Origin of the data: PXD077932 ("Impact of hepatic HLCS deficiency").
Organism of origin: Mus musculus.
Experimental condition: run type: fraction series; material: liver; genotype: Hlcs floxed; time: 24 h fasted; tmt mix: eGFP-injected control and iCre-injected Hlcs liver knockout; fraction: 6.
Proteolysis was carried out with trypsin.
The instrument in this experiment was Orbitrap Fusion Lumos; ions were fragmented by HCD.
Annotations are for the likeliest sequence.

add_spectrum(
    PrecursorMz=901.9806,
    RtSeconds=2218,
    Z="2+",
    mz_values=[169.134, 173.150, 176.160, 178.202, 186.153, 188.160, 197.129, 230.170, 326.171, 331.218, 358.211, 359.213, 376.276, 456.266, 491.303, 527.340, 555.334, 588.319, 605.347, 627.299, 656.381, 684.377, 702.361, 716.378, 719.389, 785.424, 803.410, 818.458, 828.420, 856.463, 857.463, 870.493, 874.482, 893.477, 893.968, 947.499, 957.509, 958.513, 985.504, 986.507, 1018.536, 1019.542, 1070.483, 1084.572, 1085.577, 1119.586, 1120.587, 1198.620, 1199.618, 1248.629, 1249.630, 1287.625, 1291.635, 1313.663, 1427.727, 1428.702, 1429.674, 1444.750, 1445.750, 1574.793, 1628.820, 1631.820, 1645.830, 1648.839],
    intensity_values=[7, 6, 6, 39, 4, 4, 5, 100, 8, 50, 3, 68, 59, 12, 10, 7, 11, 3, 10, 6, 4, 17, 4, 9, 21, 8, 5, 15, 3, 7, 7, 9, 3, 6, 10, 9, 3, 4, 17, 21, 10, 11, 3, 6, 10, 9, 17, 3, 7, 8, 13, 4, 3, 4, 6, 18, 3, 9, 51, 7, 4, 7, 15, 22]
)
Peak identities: y1 at 376.276; y2 at 491.303; y3 at 605.347; y4 at 719.389; y5 at 818.458; y6 at 947.499; y7 at 1018.536; y8 at 1119.586; y9 at 1248.629; y11 at 1444.750; b1 at 359.213; b2 at 456.266; b3 at 555.334; b4 at 684.377; b5 at 785.424; b6 at 856.463; b7 at 985.504; b8 at 1084.572; b9 at 1198.620; y3-NH3 at 588.319; y4-NH3 at 702.361; y11-NH3 at 1427.727; a1 at 331.218; a3 at 527.340; a4 at 656.381; a7 at 957.509; int PV-CO at 169.134; int PV at 197.129; int PVE at 326.171; int PVETAE at 627.299; tag ion at 230.170; b6 13C at 857.463; b7 13C at 986.507; y7 13C at 1019.542
Putative peptide: (tmt)-EPVETAEVNNDK(tmt)
Reliability: very high
Alternative assignments: none
Mods: a TMT 6/10/11-plex tag on the N-terminus and a TMT 6/10/11-plex tag on K12 | Calculated monoisotopic mass: 1801.9464 Da | Error: +0.2 ppm | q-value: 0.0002 | Precursor neutral mass: 1801.947 Da